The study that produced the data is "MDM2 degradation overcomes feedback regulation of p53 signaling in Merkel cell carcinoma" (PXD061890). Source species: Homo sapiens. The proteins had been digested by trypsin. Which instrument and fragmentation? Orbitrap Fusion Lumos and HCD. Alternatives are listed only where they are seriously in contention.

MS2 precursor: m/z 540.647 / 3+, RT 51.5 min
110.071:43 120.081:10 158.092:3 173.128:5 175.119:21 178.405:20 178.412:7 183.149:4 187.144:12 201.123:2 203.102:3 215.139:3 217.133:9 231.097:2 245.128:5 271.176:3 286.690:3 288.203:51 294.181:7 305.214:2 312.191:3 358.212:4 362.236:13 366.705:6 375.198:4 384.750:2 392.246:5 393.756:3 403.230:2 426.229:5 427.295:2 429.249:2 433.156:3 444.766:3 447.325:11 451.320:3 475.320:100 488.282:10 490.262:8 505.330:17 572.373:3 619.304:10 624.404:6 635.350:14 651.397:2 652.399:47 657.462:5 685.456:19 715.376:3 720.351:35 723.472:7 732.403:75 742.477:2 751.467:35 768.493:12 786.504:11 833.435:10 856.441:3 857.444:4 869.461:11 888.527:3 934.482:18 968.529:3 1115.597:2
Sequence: [+304.2071]-SLFVHPFLAER (0.99)
Modifications: a TMTpro tag on the N-terminus
Molecular formula: C71[13C]7H119N17[15N]2O18
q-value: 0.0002
Protein: Ubiquitin conjugation factor E4 A (UBE4A, Q14139)
Residues: 866-876
Order not shown by the fragments: A9-E10
Fragment annotation:
110.071 43 immonium H
120.081 10 immonium F
158.092 3 y1-NH3
173.128 5 ?
175.119 21 y1
178.405 20 ?
178.412 7 ?
183.149 4 ?
187.144 12 ?
201.123 2 ?
203.102 3 ?
215.139 3 ?
217.133 9 internal PF-CO
231.097 2 ?
245.128 5 internal PF
271.176 3 ?
286.690 3 ?
288.203 51 ?
294.181 7 ?
305.214 2 tag ion
312.191 3 ?
358.212 4 internal PFL
362.236 13 ?
366.705 6 y6²⁺
375.198 4 y3
384.750 2 ?
392.246 5 b1
393.756 3 ?
403.230 2 ?
426.229 5 y7-H2O²⁺
427.295 2 ?
429.249 2 internal PFLA
433.156 3 ?
444.766 3 b5²⁺
447.325 11 ?
451.320 3 ?
475.320 100 ?
488.282 10 y4
490.262 8 ?
505.330 17 b2
572.373 3 ?
619.304 10 ?
624.404 6 a3
635.350 14 y5
651.397 2 ?
652.399 47 b3
657.462 5 ?
685.456 19 ?
715.376 3 y6-NH3
720.351 35 ?
723.472 7 a4
732.403 75 y6
742.477 2 ?
751.467 35 b4
768.493 12 ?
786.504 11 ?
833.435 10 ?
856.441 3 ?
857.444 4 ?
869.461 11 y7
888.527 3 b5
934.482 18 ?
968.529 3 y8
1115.597 2 y9